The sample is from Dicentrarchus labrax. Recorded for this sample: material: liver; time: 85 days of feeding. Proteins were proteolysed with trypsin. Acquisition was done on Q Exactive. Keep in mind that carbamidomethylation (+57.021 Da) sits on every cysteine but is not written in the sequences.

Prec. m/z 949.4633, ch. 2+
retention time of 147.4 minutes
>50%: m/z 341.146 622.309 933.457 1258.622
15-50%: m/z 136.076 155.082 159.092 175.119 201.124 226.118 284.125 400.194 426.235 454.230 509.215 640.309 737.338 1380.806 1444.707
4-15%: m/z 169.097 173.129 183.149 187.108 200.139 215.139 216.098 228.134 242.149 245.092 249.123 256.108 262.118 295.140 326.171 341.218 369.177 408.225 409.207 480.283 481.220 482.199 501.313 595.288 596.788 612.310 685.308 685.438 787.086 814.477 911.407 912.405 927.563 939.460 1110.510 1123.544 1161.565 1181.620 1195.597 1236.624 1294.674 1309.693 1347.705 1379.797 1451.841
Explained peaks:
y1 +R 175.119
y5 622.309
y6 +N[+0.9840] 737.338
y8 +PV 933.457
y10 +LD 1161.565
y11 +P 1258.622
y12 +W 1444.707
b2 +GP 155.082
b3 +A 226.118
b4 +D 341.146
b5 +I 454.230
b6 +W 640.309
a5 426.235
a6 612.310
PA internal 169.097
PAD internal 284.125
PLD internal 326.171
PVN[+0.9840]G internal 369.177
immonium W 159.092
Proposed peptide: GPADIWPLDPVN[+0.9840]GGWFR
Confidence: firm, 99%
Chemical formula: C90H124N22O24
Mass error: -2.0 ppm
Measured neutral mass: 1896.912 Da